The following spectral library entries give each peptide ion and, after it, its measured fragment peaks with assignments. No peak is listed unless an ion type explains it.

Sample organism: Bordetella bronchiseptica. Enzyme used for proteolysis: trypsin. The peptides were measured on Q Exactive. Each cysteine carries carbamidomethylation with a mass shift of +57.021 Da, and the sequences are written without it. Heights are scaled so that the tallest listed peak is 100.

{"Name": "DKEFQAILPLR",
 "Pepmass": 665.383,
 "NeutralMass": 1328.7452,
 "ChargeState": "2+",
 "mz": [101.072, 102.055, 112.087, 120.081, 158.092, 175.119, 226.119, 227.102, 244.129, 288.202, 313.187, 347.171, 355.161, 368.229, 373.172, 385.256, 476.215, 481.316, 492.247, 498.340, 520.239, 611.422, 682.461, 719.336, 793.494, 810.520, 957.590, 1068.628, 1069.603, 1086.631],
 "i": [18, 17, 9, 61, 14, 85, 75, 8, 59, 8, 10, 10, 46, 37, 53, 64, 10, 9, 9, 51, 11, 48, 94, 9, 13, 84, 100, 5, 5, 69],
 "annotation": ["imm(Q)", "imm(E)", "imm(R-NH3)", "imm(F)", "y1-NH3", "y1", "b2-H2O", "b2-NH3", "b2", "y2", "int QAI", "int FQA", "b3-H2O", "y3-NH3", "b3", "y3", "int EFQA", "y4-NH3", "a4", "y4", "b4", "y5", "y6", "b6", "y7-NH3", "y7", "y8", "y9-H2O", "y9-NH3", "y9"]}
Posterior probability: 99%

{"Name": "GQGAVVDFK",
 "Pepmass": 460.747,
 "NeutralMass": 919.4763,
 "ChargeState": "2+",
 "mz": [101.072, 120.081, 129.103, 130.086, 147.113, 158.092, 169.061, 186.088, 228.134, 276.169, 294.182, 409.209, 508.278, 735.399],
 "i": [40, 100, 97, 38, 75, 24, 44, 32, 29, 13, 80, 29, 21, 21],
 "annotation": ["imm(Q)", "imm(F)", "y1-H2O", "y1-NH3", "y1", "a2", "b2-NH3", "b2", "int GAV", "y2-H2O", "y2", "y3", "y4", "y7"]}
Posterior probability: 99%